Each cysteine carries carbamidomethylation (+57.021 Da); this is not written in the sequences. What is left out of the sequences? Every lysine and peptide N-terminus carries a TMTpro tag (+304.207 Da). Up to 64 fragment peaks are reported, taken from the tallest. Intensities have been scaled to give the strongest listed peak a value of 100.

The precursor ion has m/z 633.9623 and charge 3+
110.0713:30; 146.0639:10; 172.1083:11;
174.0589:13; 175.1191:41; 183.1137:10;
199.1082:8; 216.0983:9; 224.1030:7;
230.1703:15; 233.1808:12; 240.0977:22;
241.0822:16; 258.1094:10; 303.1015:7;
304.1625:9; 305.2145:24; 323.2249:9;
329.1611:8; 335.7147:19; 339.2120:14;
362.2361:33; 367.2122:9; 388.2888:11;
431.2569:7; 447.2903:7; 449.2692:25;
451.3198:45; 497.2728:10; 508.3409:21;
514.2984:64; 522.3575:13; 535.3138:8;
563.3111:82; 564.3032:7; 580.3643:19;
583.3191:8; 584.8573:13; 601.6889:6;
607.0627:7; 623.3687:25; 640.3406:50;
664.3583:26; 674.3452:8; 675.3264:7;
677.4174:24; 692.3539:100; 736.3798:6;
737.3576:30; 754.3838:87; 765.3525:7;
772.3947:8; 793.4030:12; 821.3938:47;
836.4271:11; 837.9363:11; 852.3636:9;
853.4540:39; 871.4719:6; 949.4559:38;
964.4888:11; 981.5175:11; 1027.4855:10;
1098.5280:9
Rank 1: GSNEEQVNGS[Phospho]PLER
Match confidence: 99%
Mods: phosphorylation on S10
Chemical formula: C68[13C]7H124N21[15N]2O32P
Theoretical neutral mass: 1898.8696 Da
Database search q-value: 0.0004
Organism: Homo sapiens
Observed mass: 1898.865 Da
Residues whose order the peaks leave open: N8-S10, P11-L12
Peak identities: 175.1191 -> y(1), 304.1625 -> y(2), 514.2984 -> y(4), 852.3636 -> y(7), 362.2361 -> b(1), 449.2692 -> b(2), 563.3111 -> b(3), 692.3539 -> b(4), 821.3938 -> b(5), 949.4559 -> b(6), 497.2728 -> y(4)-NH3, 583.3191 -> y(5)-H3PO4, 640.3406 -> y(6)-H3PO4, 754.3838 -> y(7)-H3PO4, 853.4540 -> y(8)-H3PO4, 981.5175 -> y(9)-H3PO4, 431.2569 -> b(2)-H2O, 674.3452 -> b(4)-H2O, 675.3264 -> b(4)-NH3, 535.3138 -> a(3), 664.3583 -> a(4), 793.4030 -> a(5), 240.0977 -> int(EQ-H2O), 258.1094 -> int(EQ), 305.2145 -> tag ion

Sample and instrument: Sample organism: Homo sapiens. Sample details: strain: HEC-50B; material: cells; time: 12 days culture; extract: phosphopeptides (Fe-NTA enrichment); mixed conditions: wild type and MAPK14 knockout, 2D monolayer and 3D spheroid; fraction: 2. The protease used was trypsin. MS/MS on Orbitrap Exploris 480, fragmentation by HCD.